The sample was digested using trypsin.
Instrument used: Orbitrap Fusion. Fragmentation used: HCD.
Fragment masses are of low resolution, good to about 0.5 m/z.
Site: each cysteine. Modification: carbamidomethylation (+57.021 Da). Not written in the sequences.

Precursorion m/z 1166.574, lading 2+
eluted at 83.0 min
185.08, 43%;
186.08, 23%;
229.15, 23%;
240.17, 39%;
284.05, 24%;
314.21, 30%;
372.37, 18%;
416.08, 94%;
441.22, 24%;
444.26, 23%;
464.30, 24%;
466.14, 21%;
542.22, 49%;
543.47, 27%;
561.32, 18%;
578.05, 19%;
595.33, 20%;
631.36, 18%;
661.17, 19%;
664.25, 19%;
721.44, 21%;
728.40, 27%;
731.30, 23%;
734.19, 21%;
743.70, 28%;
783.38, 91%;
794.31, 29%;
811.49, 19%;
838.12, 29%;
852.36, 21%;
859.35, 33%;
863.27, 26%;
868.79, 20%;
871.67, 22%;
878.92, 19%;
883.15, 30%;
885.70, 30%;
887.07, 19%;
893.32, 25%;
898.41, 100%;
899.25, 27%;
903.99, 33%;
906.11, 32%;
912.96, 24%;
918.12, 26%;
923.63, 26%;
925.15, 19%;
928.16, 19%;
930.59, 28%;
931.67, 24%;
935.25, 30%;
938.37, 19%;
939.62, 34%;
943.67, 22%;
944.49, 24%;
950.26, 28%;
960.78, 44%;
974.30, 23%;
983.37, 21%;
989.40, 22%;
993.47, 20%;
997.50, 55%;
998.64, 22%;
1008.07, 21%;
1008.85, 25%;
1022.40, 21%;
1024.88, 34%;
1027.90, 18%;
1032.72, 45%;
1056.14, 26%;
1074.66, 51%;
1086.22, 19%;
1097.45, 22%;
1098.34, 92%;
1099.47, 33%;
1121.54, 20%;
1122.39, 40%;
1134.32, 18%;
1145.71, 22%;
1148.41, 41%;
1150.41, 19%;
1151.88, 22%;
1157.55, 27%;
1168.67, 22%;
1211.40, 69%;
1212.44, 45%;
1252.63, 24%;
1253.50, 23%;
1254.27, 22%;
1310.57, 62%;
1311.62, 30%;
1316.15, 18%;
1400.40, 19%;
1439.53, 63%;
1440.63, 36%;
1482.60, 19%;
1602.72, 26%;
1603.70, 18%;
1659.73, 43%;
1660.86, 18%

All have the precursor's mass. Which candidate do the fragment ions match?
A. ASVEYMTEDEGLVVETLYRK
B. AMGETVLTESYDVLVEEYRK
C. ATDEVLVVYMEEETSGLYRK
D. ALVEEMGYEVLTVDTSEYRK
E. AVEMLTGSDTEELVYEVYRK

ALVEEMGYEVLTVDTSEYRK, choice D. Match counts for b and y ions: 3 for A, 4 for B, 5 for C, 20 for D and 4 for E.

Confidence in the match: almost certain
What each peak is: 466.14 is y3, 595.33 is y4, 783.38 is y6, 898.41 is y7, 997.50 is y8, 1098.34 is y9, 1211.40 is y10, 1310.57 is y11, 1439.53 is y12, 1602.72 is y13, 1659.73 is y14, 960.78 is y16^2+, 1024.88 is y17^2+, 1074.66 is y18^2+, 185.08 is b2, 284.05 is b3, 542.22 is b5, 893.32 is b8, 1022.40 is b9, 1121.54 is b10, 664.25 is y5-H2O, 1157.55 is parent-H2O^2+, 899.25 is y7 M+1, 998.64 is y8 M+1, 1099.47 is y9 M+1, 1212.44 is y10 M+1, 1311.62 is y11 M+1, 1440.63 is y12 M+1, 1603.70 is y13 M+1, 1660.86 is y14 M+1